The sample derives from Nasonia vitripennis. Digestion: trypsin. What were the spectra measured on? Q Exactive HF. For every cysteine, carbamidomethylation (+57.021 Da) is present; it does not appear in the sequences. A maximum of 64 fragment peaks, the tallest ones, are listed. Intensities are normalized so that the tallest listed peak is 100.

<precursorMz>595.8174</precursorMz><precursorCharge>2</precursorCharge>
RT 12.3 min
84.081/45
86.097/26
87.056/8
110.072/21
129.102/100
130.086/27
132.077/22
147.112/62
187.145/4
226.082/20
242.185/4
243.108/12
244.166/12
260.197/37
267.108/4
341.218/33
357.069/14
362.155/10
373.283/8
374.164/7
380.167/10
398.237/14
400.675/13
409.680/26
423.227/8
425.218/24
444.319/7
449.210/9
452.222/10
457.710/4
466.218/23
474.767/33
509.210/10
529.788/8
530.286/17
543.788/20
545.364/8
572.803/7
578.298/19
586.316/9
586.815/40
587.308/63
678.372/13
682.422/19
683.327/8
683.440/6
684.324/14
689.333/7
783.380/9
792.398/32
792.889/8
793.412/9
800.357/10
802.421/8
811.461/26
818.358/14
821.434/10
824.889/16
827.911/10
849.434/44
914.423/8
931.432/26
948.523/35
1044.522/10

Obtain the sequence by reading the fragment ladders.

Precursor record: m/z 595.8174 | charge 2+ | neutral mass 1189.620 Da.

y ions: C-terminus first, starting mass water plus a proton (19.018):
y1 147.112: +128.094 = K
y2 260.197: +113.085 = L/I
y3 373.283: +113.086 = L/I
y4 444.319: +71.036 = A
y5 545.364: +101.045 = T
y6 682.422: +137.058 = H
y7 811.461: +129.039 = E
y8 948.523: +137.062 = H
Remaining mass between the last y ion and MH+: 242.10 = a gap (could be N + Q, in either order)

From the N-terminus, the b series, with one proton (1.007) as its origin:
b2 243.108: +242.101 = a gap (could be N + Q, in either order)
b3 380.167: +137.059 = H
b4 509.210: +129.043 = E
b 818.358: +309.148 = an unread stretch
b 931.432: +113.074 = L/I
b 1044.522: +113.090 = L/I
Last b -> MH+ - H2O (whole peptide): 128.09 = K

Reading, N- to C-terminus: <242.101>HEHTALLK (unresolved stretches are given as masses). I and L are not distinguished.

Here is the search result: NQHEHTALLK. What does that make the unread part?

NQ accounts for the 242.101 gap (calc. 242.102).
The whole peptide comes to 1189.620 Da, against 1189.620 measured.

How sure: 99%
Assignments: {"y1": 147.112, "y2": 260.197, "y3": 373.283, "y4": 444.319, "y5": 545.364, "y6": 682.422, "y7": 811.461, "y8": 948.523, "y8 2+": 474.767, "b2": 243.108, "b3": 380.167, "b4": 509.210, "b6 2+": 374.164, "b7": 818.358, "b7 2+": 409.680, "b8": 931.432, "b8 2+": 466.218, "b9": 1044.522, "y1-H2O": 129.102, "y1-NH3": 130.086, "y2-H2O": 242.185, "y9-H2O 2+": 529.788, "y9-NH3 2+": 530.286, "b2-NH3": 226.082, "b3-H2O": 362.155, "b7-H2O 2+": 400.675, "b8-NH3 2+": 457.710, "a1": 87.056, "parent-H2O 2+": 586.815, "parent-NH3 2+": 587.308, "int. HE": 267.108, "imm K-NH3": 84.081, "imm L/I": 86.097, "imm H": 110.072}